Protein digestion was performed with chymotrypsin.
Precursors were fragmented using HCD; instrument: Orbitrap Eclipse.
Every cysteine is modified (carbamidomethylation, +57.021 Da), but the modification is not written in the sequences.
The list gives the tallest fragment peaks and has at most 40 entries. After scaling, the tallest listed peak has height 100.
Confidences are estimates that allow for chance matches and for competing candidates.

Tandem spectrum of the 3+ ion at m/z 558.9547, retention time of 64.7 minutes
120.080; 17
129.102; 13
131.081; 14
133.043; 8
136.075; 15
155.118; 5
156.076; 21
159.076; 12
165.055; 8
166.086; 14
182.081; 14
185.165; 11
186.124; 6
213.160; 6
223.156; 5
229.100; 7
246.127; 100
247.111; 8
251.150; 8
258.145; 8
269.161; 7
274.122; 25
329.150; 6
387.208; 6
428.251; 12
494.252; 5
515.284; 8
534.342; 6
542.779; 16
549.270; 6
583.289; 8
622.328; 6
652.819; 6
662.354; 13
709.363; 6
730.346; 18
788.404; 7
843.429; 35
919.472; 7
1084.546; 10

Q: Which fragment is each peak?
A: 120.080 = imm F | 131.081 = a2 | 136.075 = imm Y | 159.076 = b2 | 166.086 = y1 | 258.145 = b3 | 428.251 = b5 | 494.252 = y9++ | 542.779 = y10++ | 622.328 = y6 | 652.819 = y12++ | 709.363 = y13++ | 1084.546 = y10

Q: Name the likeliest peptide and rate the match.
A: SAVIGYPHDIKGEAAF (confident)

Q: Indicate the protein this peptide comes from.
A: Acetyl-coenzyme A synthetase 2-like, mitochondrial (ACSS1, Q9NUB1), residues 578 to 593.